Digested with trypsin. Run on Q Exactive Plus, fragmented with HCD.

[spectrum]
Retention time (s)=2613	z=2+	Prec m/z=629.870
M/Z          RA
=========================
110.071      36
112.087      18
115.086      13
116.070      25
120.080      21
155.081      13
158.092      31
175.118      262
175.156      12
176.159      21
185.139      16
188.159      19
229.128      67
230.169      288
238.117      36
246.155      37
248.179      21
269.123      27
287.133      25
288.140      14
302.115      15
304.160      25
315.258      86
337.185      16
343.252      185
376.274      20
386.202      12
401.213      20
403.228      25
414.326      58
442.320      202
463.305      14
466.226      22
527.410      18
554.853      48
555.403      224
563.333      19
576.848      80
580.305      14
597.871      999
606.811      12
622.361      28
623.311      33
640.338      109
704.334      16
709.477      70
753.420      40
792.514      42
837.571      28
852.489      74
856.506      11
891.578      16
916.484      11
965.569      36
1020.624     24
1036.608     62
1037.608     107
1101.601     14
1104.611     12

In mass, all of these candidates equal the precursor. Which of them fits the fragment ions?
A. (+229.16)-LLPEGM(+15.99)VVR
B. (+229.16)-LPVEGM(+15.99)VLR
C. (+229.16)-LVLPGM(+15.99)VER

Chosen: C ((+229.16)-LVLPGM(+15.99)VER).

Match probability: 95%
Peak identities: {"112.09": "imm. R-NH3", "158.09": "y1-NH3", "175.12": "y1", "230.17": "whole tag", "287.13": "y2-NH3", "302.12": "internal PGM(+15.99)", "304.16": "y2", "315.26": "a1", "343.25": "b1", "386.20": "y3-NH3", "403.23": "y3", "414.33": "a2", "442.32": "b2", "527.41": "a3", "555.40": "b3", "597.87": "prec-CH4SO++", "640.34": "y6-CH4SO", "704.33": "y6", "709.48": "b5", "753.42": "y7-CH4SO", "792.51": "b6-CH4SO", "852.49": "y8-CH4SO", "856.51": "b6", "891.58": "b7-CH4SO", "916.48": "y8", "1020.62": "b8-CH4SO"}